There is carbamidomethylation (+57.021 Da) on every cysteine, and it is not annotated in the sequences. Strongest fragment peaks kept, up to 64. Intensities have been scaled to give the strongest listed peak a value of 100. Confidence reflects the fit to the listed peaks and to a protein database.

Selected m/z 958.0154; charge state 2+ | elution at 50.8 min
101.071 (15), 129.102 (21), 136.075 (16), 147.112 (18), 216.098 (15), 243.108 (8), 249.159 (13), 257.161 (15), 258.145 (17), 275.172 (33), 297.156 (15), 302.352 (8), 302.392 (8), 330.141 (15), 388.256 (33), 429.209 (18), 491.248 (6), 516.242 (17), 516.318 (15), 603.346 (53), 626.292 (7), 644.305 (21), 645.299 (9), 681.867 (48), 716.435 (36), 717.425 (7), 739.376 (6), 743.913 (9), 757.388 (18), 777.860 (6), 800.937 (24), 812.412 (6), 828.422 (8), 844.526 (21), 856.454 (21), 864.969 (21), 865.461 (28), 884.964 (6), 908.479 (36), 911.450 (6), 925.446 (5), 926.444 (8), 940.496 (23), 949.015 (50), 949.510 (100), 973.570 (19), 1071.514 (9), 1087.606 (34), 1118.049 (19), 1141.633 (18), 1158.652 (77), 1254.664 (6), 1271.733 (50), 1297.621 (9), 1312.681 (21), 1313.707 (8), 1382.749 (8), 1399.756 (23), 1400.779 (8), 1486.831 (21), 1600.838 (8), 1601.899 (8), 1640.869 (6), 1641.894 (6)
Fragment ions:
- y1 +K, 147.112
- y2 +Q, 275.172
- y3 +L, 388.256
- y4 +Q, 516.318
- y5 +S, 603.346
- y6 +L, 716.435
- y7 +K, 844.526
- y8 +E, 973.570
- y9 +N, 1087.606
- y10 +A, 1158.652
- y11 +L, 1271.733
- y13 +SQ, 1486.831
- y13²⁺, 743.913
- y14 +N, 1600.838
- y14²⁺, 800.937
- y15²⁺ +Q, 864.969
- y16²⁺ +S, 908.479
- b4, 429.209
- b5 +S, 516.242
- b6 +Q, 644.305
- b7 +L, 757.388
- b8 +A, 828.422
- b10 +NE, 1071.514
- b12 +KL, 1312.681
- b15 +SQL, 1640.869
- b16²⁺ +Q, 884.964
- y1-H2O, 129.102
- y2-H2O, 257.161
- y2-NH3, 258.145
- y10-NH3, 1141.633
- y12-NH3, 1382.749
- y15-NH3²⁺, 856.454
- b3-H2O, 297.156
- b6-H2O, 626.292
- b7-H2O, 739.376
- b9-NH3, 925.446
- b15-NH3²⁺, 812.412
- prec-H2O²⁺, 949.015
- prec-NH3²⁺, 949.510
- internal-SQ, 216.098
- internal-QN, 243.108
- internal-SQN, 330.141
- imm. Q, 101.071
ID: VSQNSQLANEKLSQLQK - 0.99
Modifications: none | Elemental formula: C80H139N25O29 | Calculated mass: 1914.0171 Da | Precursor error: -0.4 ppm | Bonds covered: 16 of 16 | Species: Homo sapiens

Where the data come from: Taxonomy: Homo sapiens. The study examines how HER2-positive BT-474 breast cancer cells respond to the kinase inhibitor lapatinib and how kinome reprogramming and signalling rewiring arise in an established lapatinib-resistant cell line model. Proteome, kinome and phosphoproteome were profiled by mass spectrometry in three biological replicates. BT-474 cell lysates digested; full proteome fractionated by hydrophilic strong anion exchange (24 fractions) and phosphopeptides enriched and fractionated (4 fractions); LC-MS/MS on a Q Exactive. Experimental condition: material: cultured breast cancer cells. Proteins were cut into peptides with trypsin. Fragmentation: HCD.